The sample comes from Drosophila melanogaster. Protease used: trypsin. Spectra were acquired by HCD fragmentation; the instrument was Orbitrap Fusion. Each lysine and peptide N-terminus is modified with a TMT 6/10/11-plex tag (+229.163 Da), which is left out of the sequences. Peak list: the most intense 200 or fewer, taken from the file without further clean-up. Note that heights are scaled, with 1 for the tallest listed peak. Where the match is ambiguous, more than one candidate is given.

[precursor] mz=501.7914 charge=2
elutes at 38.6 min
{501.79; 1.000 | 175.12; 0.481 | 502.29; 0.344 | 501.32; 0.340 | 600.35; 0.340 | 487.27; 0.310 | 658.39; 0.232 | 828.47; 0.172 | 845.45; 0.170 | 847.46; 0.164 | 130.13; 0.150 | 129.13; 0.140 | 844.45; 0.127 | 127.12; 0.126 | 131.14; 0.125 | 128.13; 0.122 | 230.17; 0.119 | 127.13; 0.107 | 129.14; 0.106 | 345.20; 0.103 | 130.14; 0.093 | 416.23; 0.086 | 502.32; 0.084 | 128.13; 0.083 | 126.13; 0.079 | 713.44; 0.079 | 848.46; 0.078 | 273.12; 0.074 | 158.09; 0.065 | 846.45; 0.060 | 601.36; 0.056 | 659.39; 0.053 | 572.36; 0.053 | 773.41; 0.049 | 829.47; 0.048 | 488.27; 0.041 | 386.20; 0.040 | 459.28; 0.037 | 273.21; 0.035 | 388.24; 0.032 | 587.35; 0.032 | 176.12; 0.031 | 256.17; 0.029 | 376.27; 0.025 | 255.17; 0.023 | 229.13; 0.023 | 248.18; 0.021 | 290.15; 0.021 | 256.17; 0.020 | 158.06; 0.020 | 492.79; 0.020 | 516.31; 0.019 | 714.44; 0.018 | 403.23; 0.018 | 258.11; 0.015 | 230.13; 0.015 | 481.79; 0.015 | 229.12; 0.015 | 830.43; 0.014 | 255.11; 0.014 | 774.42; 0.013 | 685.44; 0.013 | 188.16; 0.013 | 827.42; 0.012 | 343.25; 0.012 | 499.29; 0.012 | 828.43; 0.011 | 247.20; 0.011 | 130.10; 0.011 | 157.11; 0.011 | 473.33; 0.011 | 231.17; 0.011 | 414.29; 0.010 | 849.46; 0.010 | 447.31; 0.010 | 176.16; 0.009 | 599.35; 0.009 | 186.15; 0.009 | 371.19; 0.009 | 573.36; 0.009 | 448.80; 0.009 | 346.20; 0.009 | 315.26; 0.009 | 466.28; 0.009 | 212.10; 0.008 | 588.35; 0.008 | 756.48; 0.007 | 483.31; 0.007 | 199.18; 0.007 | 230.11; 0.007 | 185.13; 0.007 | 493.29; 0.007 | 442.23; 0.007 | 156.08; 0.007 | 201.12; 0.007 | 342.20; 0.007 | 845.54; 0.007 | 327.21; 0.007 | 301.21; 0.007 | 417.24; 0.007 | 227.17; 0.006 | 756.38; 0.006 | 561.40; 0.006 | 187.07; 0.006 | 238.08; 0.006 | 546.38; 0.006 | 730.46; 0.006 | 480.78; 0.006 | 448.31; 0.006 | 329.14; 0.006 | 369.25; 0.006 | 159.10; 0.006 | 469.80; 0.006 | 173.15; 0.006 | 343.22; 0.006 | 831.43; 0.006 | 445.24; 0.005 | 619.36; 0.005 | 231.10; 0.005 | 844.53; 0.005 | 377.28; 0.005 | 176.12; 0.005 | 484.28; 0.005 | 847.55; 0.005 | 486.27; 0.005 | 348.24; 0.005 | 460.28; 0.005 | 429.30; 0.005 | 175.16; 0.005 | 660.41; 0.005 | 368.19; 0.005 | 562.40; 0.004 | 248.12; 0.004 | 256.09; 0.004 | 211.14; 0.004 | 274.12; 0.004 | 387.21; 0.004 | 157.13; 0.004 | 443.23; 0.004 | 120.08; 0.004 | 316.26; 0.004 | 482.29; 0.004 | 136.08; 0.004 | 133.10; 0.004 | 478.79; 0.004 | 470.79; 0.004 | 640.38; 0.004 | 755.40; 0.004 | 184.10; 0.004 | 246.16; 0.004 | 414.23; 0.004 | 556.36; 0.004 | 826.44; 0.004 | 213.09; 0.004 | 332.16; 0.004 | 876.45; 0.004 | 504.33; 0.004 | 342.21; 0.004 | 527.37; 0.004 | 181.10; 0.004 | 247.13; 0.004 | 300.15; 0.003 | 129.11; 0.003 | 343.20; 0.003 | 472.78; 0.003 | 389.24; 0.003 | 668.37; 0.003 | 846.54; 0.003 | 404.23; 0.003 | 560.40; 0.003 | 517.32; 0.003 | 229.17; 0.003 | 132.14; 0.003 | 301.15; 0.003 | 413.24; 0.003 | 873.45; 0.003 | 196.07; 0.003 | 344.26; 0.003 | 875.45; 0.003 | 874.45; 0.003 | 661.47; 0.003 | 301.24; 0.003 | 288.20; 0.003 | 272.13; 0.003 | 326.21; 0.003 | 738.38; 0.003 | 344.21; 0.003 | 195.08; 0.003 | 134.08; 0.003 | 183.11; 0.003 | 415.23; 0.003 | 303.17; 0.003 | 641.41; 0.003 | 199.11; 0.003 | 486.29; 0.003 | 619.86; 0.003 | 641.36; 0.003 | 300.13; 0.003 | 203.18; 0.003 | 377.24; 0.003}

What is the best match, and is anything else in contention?
DAALLDR
Conf.: 99%

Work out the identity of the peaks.
126.13 reporter | 127.12 reporter | 127.13 reporter | 128.13 reporter | 128.13 reporter | 129.11 imm R | 129.13 reporter | 129.14 reporter | 130.13 reporter | 130.14 reporter | 131.14 reporter | 132.14 reporter isotope | 157.11 y1-H2O | 157.13 internal AL-CO | 158.09 y1-NH3 | 159.10 y1-NH3 isotope | 175.12 y1 | 176.12 y1 isotope | 185.13 internal AL | 199.18 internal LL-CO | 201.12 internal LD-CO | 227.17 internal LL | 229.12 internal LD | 230.17 cleaved tag | 231.17 cleaved tag isotope | 256.17 internal AAL | 272.13 y2-H2O | 273.12 y2-NH3 | 274.12 y2-NH3 isotope | 290.15 y2 | 342.20 internal LLD | 345.20 b1 | 346.20 b1 isotope | 369.25 internal AALL | 386.20 y3-NH3 | 387.21 y3-NH3 isotope | 388.24 a2 | 389.24 a2 isotope | 403.23 y3 | 404.23 y3 isotope | 413.24 internal ALLD | 416.23 b2 | 417.24 b2 isotope | 459.28 a3 | 460.28 a3 isotope | 487.27 b3 | 488.27 b3 isotope | 492.79 precursor-H2O^2 | 493.29 precursor-H2O^2 isotope | 499.29 y4-NH3 | 501.79 precursor^2 | 502.29 precursor^2 isotope | 516.31 y4 | 517.32 y4 isotope | 572.36 a4 | 573.36 a4 isotope | 587.35 y5 | 588.35 y5 isotope | 600.35 b4 | 601.36 b4 isotope | 640.38 y6-H2O | 641.36 y6-NH3 | 658.39 y6 | 659.39 y6 isotope | 685.44 a5 | 713.44 b5 | 714.44 b5 isotope | 828.47 b6 | 829.47 b6 isotope

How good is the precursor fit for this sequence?
theoretical_mz=501.7927; error=-2.6 ppm.

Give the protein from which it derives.
Signal recognition particle receptor subunit alpha homolog (SrpRalpha, Q9U5L1), residues 230 to 236.